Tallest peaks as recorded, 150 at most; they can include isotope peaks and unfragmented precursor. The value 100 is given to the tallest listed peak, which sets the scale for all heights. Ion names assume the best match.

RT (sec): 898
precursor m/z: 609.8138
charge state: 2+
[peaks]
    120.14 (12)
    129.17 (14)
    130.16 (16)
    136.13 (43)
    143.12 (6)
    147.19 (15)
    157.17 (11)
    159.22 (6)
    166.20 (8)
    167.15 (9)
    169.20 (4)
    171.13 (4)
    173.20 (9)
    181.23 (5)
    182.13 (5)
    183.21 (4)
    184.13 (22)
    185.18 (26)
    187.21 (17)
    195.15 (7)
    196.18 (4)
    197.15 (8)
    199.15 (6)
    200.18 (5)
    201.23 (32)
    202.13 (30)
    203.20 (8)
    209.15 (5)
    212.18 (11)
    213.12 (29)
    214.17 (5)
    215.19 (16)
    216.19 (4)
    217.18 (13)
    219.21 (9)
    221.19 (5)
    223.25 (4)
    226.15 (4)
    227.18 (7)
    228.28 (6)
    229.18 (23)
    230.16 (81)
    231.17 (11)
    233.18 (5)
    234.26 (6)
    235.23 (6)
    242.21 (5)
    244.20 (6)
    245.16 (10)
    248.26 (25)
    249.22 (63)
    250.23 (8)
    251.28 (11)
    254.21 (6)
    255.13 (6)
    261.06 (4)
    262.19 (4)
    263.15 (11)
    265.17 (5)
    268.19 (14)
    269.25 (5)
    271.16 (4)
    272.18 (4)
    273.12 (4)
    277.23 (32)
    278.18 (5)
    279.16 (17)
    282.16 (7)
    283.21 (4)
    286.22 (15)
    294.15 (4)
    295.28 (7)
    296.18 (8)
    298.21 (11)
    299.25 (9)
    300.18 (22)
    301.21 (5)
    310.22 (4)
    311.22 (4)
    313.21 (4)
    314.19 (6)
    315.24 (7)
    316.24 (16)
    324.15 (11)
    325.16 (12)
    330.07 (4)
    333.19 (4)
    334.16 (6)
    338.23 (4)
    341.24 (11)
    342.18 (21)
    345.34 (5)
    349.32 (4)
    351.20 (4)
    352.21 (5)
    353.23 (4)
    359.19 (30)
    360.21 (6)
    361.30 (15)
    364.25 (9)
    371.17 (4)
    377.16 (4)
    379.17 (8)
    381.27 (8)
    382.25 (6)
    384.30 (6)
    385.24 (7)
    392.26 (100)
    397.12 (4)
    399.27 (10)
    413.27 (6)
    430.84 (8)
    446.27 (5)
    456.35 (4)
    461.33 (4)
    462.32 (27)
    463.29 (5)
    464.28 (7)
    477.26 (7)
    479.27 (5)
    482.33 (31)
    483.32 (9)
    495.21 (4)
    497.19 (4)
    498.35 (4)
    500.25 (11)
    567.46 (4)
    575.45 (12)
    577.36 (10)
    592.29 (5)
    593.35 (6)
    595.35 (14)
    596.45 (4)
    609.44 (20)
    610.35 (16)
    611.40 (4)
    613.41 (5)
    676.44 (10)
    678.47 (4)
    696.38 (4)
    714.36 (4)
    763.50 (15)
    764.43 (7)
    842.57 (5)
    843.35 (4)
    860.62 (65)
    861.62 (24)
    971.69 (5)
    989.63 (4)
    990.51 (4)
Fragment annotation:
- 147.19: y1
- 248.26: y2
- 361.30: y3
- 462.32: y4
- 575.45: y5
- 676.44: y6
- 763.50: y7
- 860.62: y8
- 430.84: y8(2+)
- 989.63: y9
- 230.16: b2
- 359.19: b3
- 129.17: y1-H2O
- 130.16: y1-NH3
- 842.57: y8-H2O
- 212.18: b2-H2O
- 213.12: b2-NH3
- 341.24: b3-H2O
- 342.18: b3-NH3
- 360.21: b3 isotope
- 463.29: y4 isotope
- 764.43: y7 isotope
- 861.62: y8 isotope
Shortlist:
#1 NDEPSTLTITK - 0.99
Mods: none | Elemental formula: C51H87N13O21 | Precursor mass error: -0.7 ppm | Explained intensity: 27% | Bonds covered: 9 of 10 | Protein: PAT complex subunit CCDC47 (412935, A0A7M7MT76) | Protein positions: 111-121 | Taxon: Apis mellifera | Measured neutral mass: 1217.613 Da | Order taken from the database: N1-D2

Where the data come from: The sample was obtained from Apis mellifera. Digestion of the proteins employed trypsin. Instrument and fragmentation method: Orbitrap Exploris 240, HCD. Fragment tolerance: 0.5 m/z.